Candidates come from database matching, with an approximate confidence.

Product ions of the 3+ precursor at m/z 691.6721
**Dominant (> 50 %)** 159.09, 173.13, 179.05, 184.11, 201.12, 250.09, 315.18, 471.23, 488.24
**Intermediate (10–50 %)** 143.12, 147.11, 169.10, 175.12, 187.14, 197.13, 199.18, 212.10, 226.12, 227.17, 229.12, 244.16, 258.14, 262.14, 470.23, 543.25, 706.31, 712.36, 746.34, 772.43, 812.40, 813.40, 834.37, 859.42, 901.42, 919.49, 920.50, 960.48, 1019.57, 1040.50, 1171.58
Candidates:
1. (+57.02)-VWQLGSSSPNFTLEGHEK 40%
2. something unlisted 60%
Annotated peaks: y1 147.11 | immonium W 159.09 | y2-H2O 258.14 | a2 315.18 | y4 470.23 | b3 471.23 | y6 712.36 | y7 813.40 | y8 960.48 | y10 1171.58

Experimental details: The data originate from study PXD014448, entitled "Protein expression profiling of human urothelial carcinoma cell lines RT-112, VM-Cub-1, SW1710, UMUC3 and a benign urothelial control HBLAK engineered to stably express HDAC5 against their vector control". Sampled organism(s): Homo sapiens. Sample conditions: strain: UM-UC-3; material: cultured cells; genotype: HDAC5 overexpression (lentiviral); health: urothelial carcinoma; medium: DMEM GlutaMAX with 10% fetal calf serum. Proteins were cut into peptides with trypsin. Fragmentation by HCD; spectra measured on Q Exactive.